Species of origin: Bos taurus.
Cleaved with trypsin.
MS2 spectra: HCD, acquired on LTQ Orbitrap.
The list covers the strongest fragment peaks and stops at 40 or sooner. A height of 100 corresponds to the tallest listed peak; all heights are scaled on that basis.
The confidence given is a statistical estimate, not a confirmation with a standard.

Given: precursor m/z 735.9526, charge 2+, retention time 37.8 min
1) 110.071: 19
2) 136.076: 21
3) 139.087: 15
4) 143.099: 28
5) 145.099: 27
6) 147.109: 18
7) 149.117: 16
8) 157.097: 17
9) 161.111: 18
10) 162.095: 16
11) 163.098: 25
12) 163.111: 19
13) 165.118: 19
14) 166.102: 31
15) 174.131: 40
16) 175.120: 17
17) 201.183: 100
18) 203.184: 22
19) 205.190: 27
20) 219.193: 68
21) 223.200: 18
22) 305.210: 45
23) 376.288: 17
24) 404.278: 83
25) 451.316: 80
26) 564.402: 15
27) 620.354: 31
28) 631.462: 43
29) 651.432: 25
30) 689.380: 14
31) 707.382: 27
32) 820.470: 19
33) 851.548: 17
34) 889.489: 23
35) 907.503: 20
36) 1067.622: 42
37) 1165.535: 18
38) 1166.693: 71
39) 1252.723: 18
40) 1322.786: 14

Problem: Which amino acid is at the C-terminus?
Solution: It is lysine (K).

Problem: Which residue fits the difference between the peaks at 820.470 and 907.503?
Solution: The gap amounts to 87.033; the matching residue is serine (S) at residue mass 87.032.

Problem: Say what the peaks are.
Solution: [(305.210, "whole tag"), (376.288, "a1"), (404.278, "b1"), (451.316, "y1"), (564.402, "y2"), (620.354, "b3"), (651.432, "y3"), (689.380, "b4-H2O"), (707.382, "b4"), (820.470, "b5"), (851.548, "y5"), (889.489, "b6-H2O"), (907.503, "b6"), (1067.622, "y7")]

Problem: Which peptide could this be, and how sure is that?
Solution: [iTRAQ8plex]-VSESLSLK[iTRAQ8plex], probability 99%

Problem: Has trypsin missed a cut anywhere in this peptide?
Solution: No missed sites.